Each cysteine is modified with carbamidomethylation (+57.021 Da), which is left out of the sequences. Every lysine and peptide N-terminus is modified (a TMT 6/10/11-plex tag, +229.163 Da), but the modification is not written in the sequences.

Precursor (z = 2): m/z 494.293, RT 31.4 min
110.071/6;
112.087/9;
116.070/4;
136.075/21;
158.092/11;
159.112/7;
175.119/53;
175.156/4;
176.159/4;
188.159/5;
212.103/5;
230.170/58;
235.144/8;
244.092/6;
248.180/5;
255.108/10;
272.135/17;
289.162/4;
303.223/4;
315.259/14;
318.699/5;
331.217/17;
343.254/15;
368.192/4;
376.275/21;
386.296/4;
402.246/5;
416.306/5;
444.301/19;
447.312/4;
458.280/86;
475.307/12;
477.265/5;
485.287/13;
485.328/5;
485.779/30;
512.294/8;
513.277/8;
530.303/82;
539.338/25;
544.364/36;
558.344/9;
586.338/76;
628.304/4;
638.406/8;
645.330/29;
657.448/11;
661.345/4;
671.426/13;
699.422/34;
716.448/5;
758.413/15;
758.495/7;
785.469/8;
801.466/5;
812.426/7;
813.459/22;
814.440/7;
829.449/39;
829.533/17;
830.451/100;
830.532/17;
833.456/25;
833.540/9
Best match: LDGAINR (low, 45%); or LDGALNR (low, 45%)
The sequence fits with Ile and with Leu.
Annotated peaks (first sequence): 458.280 [b2] | 530.303 [y5] | 586.338 [b4] | 230.170 [tag ion] | 175.119 [y1] | 699.422 [b5] | 485.779 [p-NH3++] | 645.330 [y6] | 813.459 [b6] | 272.135 [y2-NH3] | 343.254 [b1] | 315.259 [a1] | 671.426 [a5] | 485.287 [p-H2O++] | 158.092 [y1-NH3] | 558.344 [a4] | 112.087 [immonium R-NH3] | 513.277 [y5-NH3] | 785.469 [a6] | 244.092 [internal-DGA] | 402.246 [y3] | 628.304 [y6-NH3] | 289.162 [y2]

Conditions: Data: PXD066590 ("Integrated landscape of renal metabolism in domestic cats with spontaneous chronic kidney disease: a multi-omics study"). The biological material was derived from Felis catus. Sample details: material: kidney cortex. Enzyme used for proteolysis: trypsin. MS/MS acquired on Orbitrap Fusion Lumos.